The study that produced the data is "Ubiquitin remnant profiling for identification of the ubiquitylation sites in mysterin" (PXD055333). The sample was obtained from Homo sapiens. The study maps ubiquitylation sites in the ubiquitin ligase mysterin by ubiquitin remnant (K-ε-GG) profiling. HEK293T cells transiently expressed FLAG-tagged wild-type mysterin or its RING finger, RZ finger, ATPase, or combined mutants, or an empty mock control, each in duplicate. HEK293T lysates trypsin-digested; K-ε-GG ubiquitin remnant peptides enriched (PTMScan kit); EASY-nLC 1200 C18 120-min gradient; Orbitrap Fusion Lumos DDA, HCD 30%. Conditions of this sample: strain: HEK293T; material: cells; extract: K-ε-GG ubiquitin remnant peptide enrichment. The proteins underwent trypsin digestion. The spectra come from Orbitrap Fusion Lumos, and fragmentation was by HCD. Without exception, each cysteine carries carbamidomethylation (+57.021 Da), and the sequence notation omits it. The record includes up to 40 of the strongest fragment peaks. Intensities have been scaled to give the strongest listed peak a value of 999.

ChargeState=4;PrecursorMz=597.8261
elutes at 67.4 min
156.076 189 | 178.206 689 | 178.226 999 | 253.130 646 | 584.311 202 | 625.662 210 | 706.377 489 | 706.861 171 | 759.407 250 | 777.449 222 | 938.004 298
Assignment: ISAK[+114.0429]AALAHPFFQDVTKPVPH
Chance of being right: 0.90
Modifications: a diglycine remnant of ubiquitin on K4
Formula: C111H170N30O29
Calculated monoisotopic mass: 2387.2750 Da
Error: +0.1 ppm
Explained intensity: 52%
Protein's organism: Homo sapiens
Cleavage: one end was not made by the enzyme
Stretches of unproven order: I1-K4, A5-H9, P10-F11, F12-D14, V15-V19
Assignments: y1 = 156.076, y2 = 253.130, y7 = 777.449, y10(2+) = 584.311, y12(2+) = 706.377, y17(2+) = 938.004, y17(3+) = 625.662